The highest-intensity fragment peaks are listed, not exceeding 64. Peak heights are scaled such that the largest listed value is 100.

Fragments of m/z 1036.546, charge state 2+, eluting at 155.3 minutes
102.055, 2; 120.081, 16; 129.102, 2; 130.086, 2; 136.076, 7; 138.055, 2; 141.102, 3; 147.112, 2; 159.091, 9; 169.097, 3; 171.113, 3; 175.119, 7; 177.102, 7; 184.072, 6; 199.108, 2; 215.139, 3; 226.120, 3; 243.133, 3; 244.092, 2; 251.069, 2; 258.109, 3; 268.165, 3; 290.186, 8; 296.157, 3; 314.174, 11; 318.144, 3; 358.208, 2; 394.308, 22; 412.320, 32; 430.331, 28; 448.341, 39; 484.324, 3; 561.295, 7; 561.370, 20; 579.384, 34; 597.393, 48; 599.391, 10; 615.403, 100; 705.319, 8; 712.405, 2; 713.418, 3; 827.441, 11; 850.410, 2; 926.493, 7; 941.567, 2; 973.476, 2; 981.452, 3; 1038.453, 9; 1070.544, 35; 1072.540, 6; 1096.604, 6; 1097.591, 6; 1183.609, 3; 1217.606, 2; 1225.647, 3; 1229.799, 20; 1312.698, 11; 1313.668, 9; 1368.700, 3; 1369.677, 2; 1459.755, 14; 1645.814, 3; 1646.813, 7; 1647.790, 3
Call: ELALWFSEGLVDNNPVLR 0.99
Theoretical neutral mass: 2071.0738 Da; Explained intensity: 18%; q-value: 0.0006; Taxon: Chlorella vulgaris; Order taken from the database: E1-L2, G9-L10, P15-L17
What each peak is: 102.055 a1, 120.081 imm. F, 159.091 imm. W, 175.119 y1, 215.139 a2, 243.133 b2, 296.157 b3-H2O, 314.174 b3, 484.324 y4, 712.405 y6, 827.441 y7, 926.493 y8, 1096.604 y10, 1225.647 y11, 1312.698 y12, 1459.755 y13, 1645.814 y14

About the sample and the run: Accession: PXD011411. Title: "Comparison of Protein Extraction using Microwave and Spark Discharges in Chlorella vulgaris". Species: Chlorella vulgaris. Conditions of this sample: material: whole cells; treatment: spark discharge; extract: pellet; time: directly processed. Proteolysis: trypsin. Fragmentation: HCD; instrument: Q Exactive.